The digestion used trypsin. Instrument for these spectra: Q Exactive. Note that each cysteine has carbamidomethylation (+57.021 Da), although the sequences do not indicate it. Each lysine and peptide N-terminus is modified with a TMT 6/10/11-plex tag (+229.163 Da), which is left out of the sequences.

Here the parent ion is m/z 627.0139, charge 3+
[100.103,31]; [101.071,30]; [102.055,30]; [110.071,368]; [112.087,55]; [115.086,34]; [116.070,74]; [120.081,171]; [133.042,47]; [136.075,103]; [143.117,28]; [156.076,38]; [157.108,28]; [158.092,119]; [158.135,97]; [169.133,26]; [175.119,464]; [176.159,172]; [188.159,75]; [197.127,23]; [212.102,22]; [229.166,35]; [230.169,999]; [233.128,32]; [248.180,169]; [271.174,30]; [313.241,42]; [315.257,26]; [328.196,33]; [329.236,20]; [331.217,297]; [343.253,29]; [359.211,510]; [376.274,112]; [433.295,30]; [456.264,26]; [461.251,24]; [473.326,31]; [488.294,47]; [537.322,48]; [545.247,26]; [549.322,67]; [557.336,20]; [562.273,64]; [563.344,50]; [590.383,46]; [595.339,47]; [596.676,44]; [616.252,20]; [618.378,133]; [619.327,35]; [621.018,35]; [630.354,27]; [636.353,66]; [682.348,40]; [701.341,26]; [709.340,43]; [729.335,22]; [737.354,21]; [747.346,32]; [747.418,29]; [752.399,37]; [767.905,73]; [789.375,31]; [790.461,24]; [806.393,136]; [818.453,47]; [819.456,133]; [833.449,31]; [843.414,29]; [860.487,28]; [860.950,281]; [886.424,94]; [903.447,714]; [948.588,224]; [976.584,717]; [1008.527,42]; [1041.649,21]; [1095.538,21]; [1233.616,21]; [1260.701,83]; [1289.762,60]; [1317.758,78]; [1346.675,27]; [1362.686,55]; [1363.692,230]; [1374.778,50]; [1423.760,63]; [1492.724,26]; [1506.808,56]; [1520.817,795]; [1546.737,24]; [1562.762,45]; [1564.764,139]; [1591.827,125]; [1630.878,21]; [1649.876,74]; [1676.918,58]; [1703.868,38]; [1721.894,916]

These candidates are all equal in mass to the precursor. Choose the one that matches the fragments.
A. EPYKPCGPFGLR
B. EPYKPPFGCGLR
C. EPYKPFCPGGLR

B (EPYKPPFGCGLR).

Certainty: 0.99
Assignments: 175.12 = y1 | 562.27 = y5 | 709.34 = y6 | 806.39 = y7 | 903.45 = y8 | 1260.70 = y9 | 1423.76 = y10 | 1520.82 = y11 | 359.21 = b1 | 456.26 = b2 | 619.33 = b3 | 976.58 = b4 | 537.32 = b5^2 | 1317.76 = b7 | 1374.78 = b8 | 767.91 = b9^2 | 1591.83 = b10 | 157.11 = y1-18 | 158.09 = y1-17 | 271.17 = y2-17 | 328.20 = y3-17 | 545.25 = y5-17 | 789.38 = y7-17 | 886.42 = y8-17 | 752.40 = y11-17^2 | 331.22 = a1 | 948.59 = a4 | 1289.76 = a7 | 616.25 = PPFGCG internal | 618.38 = PYK internal | 102.06 = imm(E) | 112.09 = imm(R-17) | 120.08 = imm(F) | 133.04 = imm(C(cam)) | 136.08 = imm(Y) | 230.17 = tag ion